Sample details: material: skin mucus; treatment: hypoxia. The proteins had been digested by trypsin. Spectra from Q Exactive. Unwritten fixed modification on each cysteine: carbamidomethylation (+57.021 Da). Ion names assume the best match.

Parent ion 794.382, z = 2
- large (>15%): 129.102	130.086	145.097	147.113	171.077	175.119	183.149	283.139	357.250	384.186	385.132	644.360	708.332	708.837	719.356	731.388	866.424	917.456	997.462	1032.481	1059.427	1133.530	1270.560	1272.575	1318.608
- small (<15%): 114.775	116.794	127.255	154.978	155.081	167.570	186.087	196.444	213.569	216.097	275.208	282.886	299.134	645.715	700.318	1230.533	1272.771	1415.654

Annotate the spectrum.
y_1-H2O	129.102
y_1-NH3	130.086
a_2	145.097
y_1	147.113
b_2-H2O	155.081
internal-GQ	186.087
internal-PGQ	283.139
y_3	357.250
internal-PGQT	384.186
y_6	644.360
y_14++	708.332
y_7	731.388
y_9	917.456
y_10	1032.481
y_11	1133.530
y_13	1318.608
y_14	1415.654

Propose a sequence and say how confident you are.
TAPGQTN(+0.98)GESTGEPIK (almost certain)

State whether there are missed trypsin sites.
No, none.

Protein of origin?
AP-1 complex subunit gamma (AP1G2, A0A671XF13), residues 595 to 610.